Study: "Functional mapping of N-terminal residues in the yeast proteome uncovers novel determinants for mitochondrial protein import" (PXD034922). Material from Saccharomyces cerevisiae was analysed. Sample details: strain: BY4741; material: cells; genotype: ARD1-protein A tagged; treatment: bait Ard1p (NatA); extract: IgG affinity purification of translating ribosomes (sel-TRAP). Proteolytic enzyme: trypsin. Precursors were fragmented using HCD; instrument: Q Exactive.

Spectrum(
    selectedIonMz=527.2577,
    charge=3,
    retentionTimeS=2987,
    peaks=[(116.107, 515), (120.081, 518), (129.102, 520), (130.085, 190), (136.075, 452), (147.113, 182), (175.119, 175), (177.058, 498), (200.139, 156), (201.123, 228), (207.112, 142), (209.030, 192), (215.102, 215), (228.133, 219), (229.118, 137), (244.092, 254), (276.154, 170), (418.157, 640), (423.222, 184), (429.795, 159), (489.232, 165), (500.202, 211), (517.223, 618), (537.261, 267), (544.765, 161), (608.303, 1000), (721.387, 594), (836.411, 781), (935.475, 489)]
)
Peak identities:
147.113: y1
276.154: y2
423.222: y3
537.261: y4
608.303: y5
721.387: y6
836.411: y7
935.475: y8
418.157: b4
517.223: b5
129.102: y1-H2O
130.085: y1-NH3
500.202: b5-NH3
489.232: a5
200.139: internal-VQ-CO
201.123: internal-DL-CO
215.102: internal-VD
228.133: internal-VQ
229.118: internal-DL
244.092: internal-EN
120.081: immonium F
Possible sequences:
1. SSENVQVDLANFEK [confident, 99%]
Molecular formula: C67H106N18O26
Error: -0.8 ppm
Backbone bonds with an ion: 10 of 13
From protein: 5'-3' exoribonuclease 1 (XRN1, P22147)
Residues: 1329-1342
Organism: Saccharomyces cerevisiae
Precursor neutral mass: 1578.751 Da